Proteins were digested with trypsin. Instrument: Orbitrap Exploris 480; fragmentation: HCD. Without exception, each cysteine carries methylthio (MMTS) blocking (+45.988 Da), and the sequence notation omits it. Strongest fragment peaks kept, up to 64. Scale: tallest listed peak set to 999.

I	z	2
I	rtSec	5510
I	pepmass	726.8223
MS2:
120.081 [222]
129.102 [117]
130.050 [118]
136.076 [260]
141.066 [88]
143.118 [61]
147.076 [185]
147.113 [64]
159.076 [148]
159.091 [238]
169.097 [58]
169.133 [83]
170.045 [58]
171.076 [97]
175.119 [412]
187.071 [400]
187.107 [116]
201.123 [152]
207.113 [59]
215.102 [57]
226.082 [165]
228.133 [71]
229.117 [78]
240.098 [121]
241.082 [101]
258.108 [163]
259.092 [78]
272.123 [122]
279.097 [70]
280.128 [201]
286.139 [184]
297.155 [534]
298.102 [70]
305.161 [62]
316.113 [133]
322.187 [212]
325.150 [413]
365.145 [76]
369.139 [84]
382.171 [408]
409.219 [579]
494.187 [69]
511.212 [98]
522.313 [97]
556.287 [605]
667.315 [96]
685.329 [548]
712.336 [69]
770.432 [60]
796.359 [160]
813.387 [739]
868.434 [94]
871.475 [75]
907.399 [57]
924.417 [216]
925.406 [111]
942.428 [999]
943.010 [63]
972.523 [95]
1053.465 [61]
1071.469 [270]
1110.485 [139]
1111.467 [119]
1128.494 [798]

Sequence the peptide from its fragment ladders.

The precursor ion at m/z 726.8223 carries charge 2+, so its neutral mass is 1451.630 Da.

y ions, from the C-terminus, starting at water plus a proton (19.018):
y1 175.119: +156.101 = R
y2 322.187: +147.068 = F
y3 409.219: +87.032 = S
y4 556.287: +147.068 = F
y5 685.329: +129.042 = E
y6 813.387: +128.058 = Q
y7 942.428: +129.041 = E
y8 1071.469: +129.041 = E
y9 1128.494: +57.025 = G
The gap from the last y ion to the whole peptide (MH+) is 324.14, which corresponds to a gap, not read here

Beginning at a proton (1.007), read the b ions from the N-terminus:
b? 226.082: +225.075 = a gap, not read here
b? 325.150: +99.068 = V
b? 382.171: +57.021 = G
b? 511.212: +129.041 = E

That gives {225.075}VGEEQEFSFR; these steps do not settle the rest.

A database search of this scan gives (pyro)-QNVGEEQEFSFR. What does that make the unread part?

Gap 225.075 -> (pyro)-QN (225.075)
The whole peptide comes to 1451.632 Da, against 1451.630 measured.

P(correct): 99%
Annotation: 120.08 is F immonium, 159.08 is int. GE-CO, 175.12 is y1, 187.07 is int. GE, 226.08 is b2, 240.10 is int. EQ-H2O, 241.08 is int. EE-H2O, 258.11 is int. EQ, 259.09 is int. EE, 286.14 is int. VGE, 297.16 is a3, 298.10 is int. GEE-H2O, 305.16 is y2-NH3, 316.11 is int. GEE, 322.19 is y2, 325.15 is b3, 365.15 is b4-NH3, 382.17 is b4, 409.22 is y3, 494.19 is b5-NH3, 511.21 is b5, 556.29 is y4, 667.32 is y5-H2O, 685.33 is y5, 796.36 is y6-NH3, 813.39 is y6, 924.42 is y7-H2O, 925.41 is y7-NH3, 942.43 is y7, 1053.47 is y8-H2O, 1071.47 is y8, 1110.49 is y9-H2O, 1111.47 is y9-NH3, 1128.49 is y9